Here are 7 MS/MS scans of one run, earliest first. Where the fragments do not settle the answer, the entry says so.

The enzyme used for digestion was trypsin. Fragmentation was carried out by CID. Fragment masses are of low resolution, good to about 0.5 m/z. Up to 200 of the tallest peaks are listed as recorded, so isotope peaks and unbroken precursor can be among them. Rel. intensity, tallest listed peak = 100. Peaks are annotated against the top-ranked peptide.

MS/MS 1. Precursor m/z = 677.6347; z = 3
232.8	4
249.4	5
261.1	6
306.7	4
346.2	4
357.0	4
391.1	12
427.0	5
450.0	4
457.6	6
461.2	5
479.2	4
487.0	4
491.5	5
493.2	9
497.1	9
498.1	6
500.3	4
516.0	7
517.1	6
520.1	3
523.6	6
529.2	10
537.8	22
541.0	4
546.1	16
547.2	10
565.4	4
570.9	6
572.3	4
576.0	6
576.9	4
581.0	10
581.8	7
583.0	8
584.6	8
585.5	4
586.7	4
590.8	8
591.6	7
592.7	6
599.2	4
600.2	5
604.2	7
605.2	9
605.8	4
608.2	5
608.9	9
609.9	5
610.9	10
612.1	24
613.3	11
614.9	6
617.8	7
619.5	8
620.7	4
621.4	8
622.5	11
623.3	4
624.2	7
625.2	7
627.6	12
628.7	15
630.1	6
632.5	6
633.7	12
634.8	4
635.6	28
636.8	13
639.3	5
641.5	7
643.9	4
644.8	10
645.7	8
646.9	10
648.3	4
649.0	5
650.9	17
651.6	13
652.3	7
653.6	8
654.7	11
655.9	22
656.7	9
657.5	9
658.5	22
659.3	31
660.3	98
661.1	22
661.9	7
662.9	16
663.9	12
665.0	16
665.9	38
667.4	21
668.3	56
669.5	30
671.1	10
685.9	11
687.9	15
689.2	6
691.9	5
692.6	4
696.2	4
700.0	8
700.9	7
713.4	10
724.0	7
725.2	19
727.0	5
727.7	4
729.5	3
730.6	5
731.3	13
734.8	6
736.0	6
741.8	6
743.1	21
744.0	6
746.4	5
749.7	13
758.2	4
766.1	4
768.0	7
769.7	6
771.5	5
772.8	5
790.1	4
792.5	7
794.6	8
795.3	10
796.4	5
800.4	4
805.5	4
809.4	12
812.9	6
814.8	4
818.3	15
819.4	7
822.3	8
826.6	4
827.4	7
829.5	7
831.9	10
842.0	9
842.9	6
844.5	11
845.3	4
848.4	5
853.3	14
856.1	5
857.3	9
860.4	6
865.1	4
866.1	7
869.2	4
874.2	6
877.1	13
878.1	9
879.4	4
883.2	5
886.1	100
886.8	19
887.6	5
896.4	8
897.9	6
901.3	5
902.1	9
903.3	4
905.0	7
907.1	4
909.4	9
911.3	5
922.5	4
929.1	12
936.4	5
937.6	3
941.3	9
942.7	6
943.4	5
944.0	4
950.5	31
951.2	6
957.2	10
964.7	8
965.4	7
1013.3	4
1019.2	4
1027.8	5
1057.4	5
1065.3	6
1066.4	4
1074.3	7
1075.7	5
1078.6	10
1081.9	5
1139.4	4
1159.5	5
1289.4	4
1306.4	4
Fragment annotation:
y4	497.1
b5	546.1
y5	612.1
y5 13C	613.3
b11-H2O++	644.8
b6	660.3
b6 13C	661.1
y6	725.2
y7	853.3
y14++	857.3
y15++	886.1
b16++	929.1
y16++	950.5
b9	1065.3
b9 13C	1066.4
b11	1306.4
Interpretation: MEGDLNEM[+15.9949]EIQLN[+0.9840]HANR 65%; or MEGDLNEM[+15.9949]EIQLNHAN[+0.9840]R 20%; or MEGDLN[+0.9840]EM[+15.9949]EIQLNHANR 5%
These differ only in where the modification sits.

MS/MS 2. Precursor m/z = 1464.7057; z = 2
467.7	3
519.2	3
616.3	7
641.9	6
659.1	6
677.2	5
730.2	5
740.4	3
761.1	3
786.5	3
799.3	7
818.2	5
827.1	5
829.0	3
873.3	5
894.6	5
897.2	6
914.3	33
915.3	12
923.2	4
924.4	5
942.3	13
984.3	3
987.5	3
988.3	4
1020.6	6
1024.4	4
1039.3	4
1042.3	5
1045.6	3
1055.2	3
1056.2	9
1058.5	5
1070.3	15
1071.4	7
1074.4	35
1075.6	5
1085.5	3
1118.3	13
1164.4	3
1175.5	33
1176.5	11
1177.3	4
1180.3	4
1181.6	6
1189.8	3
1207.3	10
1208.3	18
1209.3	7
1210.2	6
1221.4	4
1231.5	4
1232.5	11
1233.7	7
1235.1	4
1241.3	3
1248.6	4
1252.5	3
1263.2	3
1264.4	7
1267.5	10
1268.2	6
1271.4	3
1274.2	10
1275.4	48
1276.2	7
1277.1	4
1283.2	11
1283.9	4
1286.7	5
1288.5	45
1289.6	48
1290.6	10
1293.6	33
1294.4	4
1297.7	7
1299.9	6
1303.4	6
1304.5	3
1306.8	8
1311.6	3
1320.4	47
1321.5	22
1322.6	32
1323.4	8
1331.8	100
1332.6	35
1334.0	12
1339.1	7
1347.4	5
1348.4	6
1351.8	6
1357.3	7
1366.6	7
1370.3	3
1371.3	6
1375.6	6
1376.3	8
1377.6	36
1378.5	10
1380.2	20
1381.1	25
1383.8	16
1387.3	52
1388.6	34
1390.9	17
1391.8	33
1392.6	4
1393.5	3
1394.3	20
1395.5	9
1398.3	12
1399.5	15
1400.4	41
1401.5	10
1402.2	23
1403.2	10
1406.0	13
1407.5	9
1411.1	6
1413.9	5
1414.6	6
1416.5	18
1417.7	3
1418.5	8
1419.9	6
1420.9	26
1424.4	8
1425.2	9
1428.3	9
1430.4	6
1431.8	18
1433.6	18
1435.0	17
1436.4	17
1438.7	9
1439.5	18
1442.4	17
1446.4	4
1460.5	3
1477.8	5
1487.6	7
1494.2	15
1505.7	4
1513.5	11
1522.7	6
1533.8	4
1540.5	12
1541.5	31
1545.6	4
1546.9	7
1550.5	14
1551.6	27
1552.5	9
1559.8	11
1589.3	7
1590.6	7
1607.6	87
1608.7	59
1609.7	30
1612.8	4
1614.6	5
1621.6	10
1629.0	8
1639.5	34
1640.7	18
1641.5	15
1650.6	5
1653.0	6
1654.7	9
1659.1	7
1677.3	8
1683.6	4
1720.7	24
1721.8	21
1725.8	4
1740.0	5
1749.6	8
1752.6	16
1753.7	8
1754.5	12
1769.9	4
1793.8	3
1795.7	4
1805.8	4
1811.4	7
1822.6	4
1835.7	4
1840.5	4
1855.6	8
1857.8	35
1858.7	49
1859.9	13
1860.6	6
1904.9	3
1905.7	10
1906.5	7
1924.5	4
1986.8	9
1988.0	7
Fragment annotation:
y6	616.3
y7	730.2
y9	914.3
y9 13C	915.3
b8	942.3
a9	1042.3
b9	1070.3
b9 13C	1071.4
y10	1074.4
y10 13C	1075.6
y11	1175.5
y11 13C	1176.5
b10	1207.3
y12	1288.5
b11-NH3	1303.4
b11-NH3 13C	1304.5
b11	1320.4
b11 13C	1321.5
y23++	1331.8
b12	1377.6
b12 13C	1378.5
y24++	1400.4
b13	1540.5
y14	1550.5
y15-NH3	1590.6
y15	1607.6
y15 13C	1608.7
b14-H2O	1621.6
b14	1639.5
b14 13C	1640.7
y16	1720.7
y16 13C	1721.8
b15	1752.6
b15 13C	1753.7
b16-H2O	1835.7
y17	1857.8
y17 13C	1858.7
Interpretation: AGHPFMWN[+0.9840]QHLGYVLTC[+57.0215]PSNLGTGLR as its M+1 isotope 75%; or AGHPFMWNEHLGYVLTC[+57.0215]PSNLGTGLR as its M+1 isotope 10%

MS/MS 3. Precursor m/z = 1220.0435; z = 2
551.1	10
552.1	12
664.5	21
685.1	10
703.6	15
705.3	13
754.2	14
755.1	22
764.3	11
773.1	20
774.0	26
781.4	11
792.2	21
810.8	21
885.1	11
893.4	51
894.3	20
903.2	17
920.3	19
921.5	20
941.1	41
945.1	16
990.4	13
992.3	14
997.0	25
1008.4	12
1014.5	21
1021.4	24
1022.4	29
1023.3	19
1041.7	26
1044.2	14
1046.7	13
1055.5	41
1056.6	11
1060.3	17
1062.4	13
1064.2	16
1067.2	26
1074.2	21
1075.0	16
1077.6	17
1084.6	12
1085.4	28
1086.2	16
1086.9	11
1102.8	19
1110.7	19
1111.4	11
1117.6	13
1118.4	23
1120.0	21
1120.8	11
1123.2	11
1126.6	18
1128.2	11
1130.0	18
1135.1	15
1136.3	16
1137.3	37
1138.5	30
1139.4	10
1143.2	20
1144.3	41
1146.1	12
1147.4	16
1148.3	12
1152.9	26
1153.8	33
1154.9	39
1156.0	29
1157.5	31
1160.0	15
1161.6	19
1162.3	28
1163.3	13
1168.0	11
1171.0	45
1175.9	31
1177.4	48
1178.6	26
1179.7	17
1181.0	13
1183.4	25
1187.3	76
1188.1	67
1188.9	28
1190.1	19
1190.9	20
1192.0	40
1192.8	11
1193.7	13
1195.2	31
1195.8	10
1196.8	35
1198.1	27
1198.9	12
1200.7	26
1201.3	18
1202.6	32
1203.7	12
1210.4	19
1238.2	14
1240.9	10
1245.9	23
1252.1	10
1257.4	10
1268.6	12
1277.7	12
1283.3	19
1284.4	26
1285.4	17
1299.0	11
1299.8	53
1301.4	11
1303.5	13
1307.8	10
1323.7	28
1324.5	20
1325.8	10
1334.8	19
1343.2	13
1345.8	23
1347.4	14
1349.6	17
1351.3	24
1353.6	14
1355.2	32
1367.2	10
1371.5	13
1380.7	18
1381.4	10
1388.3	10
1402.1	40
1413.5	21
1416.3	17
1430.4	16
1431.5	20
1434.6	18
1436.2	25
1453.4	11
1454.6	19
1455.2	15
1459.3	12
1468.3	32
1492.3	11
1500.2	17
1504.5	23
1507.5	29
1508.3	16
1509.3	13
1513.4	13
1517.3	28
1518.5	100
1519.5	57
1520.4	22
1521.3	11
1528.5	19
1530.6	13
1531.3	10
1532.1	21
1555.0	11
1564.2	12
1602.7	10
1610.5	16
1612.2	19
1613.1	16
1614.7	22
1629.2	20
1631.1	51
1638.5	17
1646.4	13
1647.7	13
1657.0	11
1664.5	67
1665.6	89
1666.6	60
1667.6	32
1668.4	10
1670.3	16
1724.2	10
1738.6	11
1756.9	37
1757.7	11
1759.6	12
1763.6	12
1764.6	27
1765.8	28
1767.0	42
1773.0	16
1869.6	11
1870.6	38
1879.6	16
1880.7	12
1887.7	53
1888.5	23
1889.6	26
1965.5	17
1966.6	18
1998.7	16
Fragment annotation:
y4	551.1
b9-H2O	755.1
b9	773.1
y6	792.2
y7	893.4
y7 13C	894.3
b10-NH3	903.2
b10	920.3
y8	1022.4
y8 13C	1023.3
y18++	1055.5
y9	1137.3
y9 13C	1138.5
precursor-H2O++	1210.4
y10	1284.4
y10 13C	1285.4
b13	1301.4
b14	1416.3
y11	1431.5
y12	1518.5
y12 13C	1519.5
b16	1646.4
y13	1665.6
y13 13C	1666.6
y14	1764.6
b18	1887.7
b18 13C	1888.5
b19-NH3	1998.7
Interpretation: AGAEGSSNVFSM[+15.9949]FDQ[+0.9840]TQIQEFK as its M+1 isotope 85%; or something unlisted 15%
Monoisotopic mass: 2437.0744 Da; Bonds covered: 11 of 21

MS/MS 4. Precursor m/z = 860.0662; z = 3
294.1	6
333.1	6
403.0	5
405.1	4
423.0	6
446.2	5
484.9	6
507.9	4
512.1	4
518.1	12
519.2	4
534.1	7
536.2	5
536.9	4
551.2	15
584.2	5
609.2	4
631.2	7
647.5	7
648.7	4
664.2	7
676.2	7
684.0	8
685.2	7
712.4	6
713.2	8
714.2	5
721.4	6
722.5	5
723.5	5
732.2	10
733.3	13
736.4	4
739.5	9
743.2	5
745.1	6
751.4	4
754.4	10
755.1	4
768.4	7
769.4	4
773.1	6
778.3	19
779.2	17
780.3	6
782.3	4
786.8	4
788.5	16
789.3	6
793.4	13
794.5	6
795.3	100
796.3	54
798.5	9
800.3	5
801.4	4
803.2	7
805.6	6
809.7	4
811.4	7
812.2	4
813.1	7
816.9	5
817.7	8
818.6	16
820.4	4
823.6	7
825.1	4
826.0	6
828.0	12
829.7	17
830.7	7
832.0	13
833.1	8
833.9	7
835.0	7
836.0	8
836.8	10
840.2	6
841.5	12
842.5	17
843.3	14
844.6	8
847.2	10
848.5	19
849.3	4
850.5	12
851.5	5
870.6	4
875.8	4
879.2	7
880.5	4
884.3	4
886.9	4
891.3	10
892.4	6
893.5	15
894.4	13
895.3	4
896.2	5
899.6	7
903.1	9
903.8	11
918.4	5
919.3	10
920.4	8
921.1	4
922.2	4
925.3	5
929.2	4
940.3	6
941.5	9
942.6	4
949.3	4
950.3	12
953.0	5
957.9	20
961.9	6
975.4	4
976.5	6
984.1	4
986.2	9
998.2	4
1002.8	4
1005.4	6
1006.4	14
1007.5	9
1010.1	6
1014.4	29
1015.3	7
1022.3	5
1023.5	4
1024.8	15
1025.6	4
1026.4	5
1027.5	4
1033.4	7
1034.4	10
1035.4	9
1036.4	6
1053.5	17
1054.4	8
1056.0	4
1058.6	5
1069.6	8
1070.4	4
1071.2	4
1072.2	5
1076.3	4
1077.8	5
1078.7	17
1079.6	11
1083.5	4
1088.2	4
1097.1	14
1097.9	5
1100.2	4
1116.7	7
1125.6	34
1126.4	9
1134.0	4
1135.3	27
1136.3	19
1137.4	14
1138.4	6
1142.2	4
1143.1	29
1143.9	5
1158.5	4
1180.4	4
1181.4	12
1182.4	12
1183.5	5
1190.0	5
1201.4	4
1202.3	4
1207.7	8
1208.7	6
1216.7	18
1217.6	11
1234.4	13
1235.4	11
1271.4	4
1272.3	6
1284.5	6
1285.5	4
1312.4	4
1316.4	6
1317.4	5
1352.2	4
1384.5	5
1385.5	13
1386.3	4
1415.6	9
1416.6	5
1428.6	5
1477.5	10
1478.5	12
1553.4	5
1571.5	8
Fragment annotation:
y2	294.1
y4	551.2
y6	793.4
y6 13C	794.5
b17++	893.5
b18++	957.9
b19++	1014.4
b20++	1078.7
b21++	1143.1
b22-H2O++	1207.7
b22++	1216.7
y11	1415.6
y11 13C	1416.6
Interpretation: RAGAEGSSNVFSMFDQTQ[+0.9840]IQEFK 95%
Monoisotopic mass: 2577.1806 Da; Bonds covered: 7 of 22; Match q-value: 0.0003

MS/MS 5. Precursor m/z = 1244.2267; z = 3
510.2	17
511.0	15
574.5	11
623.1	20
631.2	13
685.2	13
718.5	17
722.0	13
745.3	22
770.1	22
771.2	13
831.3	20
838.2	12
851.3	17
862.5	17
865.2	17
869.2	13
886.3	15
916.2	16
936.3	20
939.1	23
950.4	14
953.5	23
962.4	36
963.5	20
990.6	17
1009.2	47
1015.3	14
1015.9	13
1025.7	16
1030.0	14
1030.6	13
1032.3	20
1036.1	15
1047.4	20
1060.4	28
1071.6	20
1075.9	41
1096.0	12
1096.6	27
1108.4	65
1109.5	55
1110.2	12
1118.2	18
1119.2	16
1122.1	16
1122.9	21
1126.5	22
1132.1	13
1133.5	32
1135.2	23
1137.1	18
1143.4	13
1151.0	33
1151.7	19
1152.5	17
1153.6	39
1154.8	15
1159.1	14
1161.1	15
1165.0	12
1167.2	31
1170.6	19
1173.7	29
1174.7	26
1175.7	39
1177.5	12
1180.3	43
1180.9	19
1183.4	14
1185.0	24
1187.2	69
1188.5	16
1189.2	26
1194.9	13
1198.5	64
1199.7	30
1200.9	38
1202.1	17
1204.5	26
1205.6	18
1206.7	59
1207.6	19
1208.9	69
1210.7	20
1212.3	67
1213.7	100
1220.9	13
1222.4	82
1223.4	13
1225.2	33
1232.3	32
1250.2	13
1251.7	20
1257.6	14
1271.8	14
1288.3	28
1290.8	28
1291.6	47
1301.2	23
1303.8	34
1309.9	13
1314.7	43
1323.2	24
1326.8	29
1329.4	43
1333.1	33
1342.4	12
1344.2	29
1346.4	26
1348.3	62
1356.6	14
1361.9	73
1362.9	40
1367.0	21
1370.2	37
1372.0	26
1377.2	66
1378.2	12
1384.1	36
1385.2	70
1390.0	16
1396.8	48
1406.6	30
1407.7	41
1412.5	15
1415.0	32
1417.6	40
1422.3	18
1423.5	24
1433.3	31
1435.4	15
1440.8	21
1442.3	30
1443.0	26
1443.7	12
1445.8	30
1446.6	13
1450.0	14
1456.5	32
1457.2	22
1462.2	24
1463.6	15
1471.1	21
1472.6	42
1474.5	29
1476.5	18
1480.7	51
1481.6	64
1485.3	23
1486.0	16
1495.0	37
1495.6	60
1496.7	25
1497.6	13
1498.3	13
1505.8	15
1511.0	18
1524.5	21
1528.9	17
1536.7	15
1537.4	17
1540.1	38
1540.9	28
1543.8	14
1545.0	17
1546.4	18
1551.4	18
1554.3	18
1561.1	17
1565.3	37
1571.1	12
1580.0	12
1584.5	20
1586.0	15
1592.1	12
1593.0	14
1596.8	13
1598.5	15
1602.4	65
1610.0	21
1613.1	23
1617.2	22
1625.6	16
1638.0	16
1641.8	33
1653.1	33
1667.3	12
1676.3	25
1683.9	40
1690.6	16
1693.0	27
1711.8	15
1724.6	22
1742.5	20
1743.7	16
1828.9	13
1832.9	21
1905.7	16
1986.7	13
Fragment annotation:
y4	510.2
b17++	862.5
b9	962.4
b9 13C	963.5
y22++	1232.3
y12	1417.6
b28++	1480.7
b29++	1554.3
Interpretation: FMLN[+0.9840]GALTIGTM[+15.9949]DGANVEMAEEAGEENFFIFGMR as its M+1 isotope 35%; or something unlisted 65%

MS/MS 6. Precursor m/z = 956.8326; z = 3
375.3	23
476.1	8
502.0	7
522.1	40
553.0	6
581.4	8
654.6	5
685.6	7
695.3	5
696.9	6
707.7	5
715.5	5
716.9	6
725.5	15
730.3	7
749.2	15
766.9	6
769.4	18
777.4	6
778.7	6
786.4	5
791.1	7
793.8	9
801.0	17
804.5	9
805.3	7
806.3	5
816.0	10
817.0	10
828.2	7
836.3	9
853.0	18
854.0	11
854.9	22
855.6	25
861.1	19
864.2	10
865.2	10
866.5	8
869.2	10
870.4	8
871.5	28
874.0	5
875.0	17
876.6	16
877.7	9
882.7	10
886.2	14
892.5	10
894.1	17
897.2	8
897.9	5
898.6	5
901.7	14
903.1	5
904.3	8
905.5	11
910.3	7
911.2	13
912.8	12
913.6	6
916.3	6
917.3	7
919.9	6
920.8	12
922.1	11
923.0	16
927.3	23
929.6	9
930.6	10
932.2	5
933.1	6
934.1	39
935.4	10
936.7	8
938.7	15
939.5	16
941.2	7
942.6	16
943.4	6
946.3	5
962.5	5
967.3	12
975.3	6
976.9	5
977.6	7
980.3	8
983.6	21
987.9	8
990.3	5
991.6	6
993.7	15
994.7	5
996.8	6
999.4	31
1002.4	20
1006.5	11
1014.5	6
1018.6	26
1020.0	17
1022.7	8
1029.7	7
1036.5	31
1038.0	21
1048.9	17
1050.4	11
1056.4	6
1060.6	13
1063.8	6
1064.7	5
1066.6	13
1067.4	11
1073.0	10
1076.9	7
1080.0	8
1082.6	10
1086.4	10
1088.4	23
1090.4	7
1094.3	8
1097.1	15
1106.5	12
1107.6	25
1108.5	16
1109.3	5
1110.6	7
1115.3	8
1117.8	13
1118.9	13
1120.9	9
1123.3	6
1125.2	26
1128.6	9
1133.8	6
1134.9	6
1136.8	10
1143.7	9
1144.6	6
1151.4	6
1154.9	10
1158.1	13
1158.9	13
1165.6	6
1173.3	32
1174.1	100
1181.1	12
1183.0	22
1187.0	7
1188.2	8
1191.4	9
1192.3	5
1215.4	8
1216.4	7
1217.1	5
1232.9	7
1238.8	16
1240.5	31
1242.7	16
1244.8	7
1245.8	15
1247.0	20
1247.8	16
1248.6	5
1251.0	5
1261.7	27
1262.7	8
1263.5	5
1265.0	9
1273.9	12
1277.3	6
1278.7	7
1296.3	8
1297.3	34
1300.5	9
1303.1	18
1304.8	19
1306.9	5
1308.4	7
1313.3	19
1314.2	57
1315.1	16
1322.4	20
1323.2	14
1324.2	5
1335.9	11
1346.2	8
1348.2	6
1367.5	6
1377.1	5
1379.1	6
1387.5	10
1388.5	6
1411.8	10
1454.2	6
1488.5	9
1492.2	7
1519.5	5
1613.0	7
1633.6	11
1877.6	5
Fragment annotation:
y3 or y6++	375.3
y4	522.1
y6	749.2
b7	828.2
y7	864.2
b8	927.3
y16++	935.4
b9-H2O	980.3
b18++	1002.4
y9-H2O	1088.4
y9	1106.5
y20++	1151.4
b21++	1173.3
b11	1240.5
b22++	1247.0
y22++	1265.0
y11	1322.4
y11 13C	1323.2
b12	1387.5
b12 13C	1388.5
b13	1488.5
Interpretation: LQPNLYVVAELFTGSEELDNIFVTR as its M+1 isotope 60%; or LQPN[+0.9840]LYVVAELFTGSEELDNIFVTR 10%; or something unlisted 30%

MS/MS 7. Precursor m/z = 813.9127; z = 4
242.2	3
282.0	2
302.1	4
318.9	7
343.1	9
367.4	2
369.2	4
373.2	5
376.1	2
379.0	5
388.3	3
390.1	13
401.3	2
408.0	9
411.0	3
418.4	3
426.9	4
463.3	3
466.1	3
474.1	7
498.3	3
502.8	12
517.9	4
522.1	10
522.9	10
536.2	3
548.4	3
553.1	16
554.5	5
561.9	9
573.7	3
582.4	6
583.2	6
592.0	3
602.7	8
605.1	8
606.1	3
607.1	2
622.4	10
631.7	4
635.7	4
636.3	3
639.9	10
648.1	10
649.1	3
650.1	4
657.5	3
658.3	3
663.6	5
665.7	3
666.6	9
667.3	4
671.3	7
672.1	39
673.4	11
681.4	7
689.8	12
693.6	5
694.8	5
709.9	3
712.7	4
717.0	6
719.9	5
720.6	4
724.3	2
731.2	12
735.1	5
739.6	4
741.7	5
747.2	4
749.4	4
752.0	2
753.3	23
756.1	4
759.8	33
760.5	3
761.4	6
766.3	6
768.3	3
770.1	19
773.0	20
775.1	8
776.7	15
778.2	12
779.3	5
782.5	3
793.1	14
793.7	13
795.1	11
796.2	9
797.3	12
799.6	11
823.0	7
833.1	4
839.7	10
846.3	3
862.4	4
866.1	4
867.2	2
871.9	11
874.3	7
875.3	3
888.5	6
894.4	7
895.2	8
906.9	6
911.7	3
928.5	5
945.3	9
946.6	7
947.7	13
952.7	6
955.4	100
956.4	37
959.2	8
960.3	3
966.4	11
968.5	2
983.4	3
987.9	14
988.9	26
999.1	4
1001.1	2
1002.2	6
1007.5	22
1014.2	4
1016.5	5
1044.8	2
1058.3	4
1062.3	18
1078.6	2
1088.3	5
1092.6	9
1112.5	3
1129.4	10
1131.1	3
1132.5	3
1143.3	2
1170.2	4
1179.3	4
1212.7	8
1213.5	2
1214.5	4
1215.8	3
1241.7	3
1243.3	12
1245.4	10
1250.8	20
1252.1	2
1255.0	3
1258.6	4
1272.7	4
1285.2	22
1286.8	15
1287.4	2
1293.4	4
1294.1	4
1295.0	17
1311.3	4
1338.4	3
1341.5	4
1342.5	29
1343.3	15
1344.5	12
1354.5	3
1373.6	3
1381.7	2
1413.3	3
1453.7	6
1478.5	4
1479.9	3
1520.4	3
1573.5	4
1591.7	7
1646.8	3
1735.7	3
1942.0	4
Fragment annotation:
b3-H2O	343.1
y4	390.1
b4	474.1
y5	553.1
b5	605.1
b5 13C	606.1
b10++	622.4
b11++	672.1
y7	753.3
y16++	871.9
y17++	906.9
y18++	955.4
b17++	987.9
y20++	1062.3
b9	1129.4
y23++	1250.8
b11	1342.5
b11 13C	1343.3
Interpretation: MTQIMFETFNVPAMYVAIQAVLSLYASGR as its M+1 isotope 80%; or MTQIMFETFNVPAMYVAIQ[+0.9840]AVLSLYASGR 10%
Either deamidation, or the instrument picked a heavier isotope.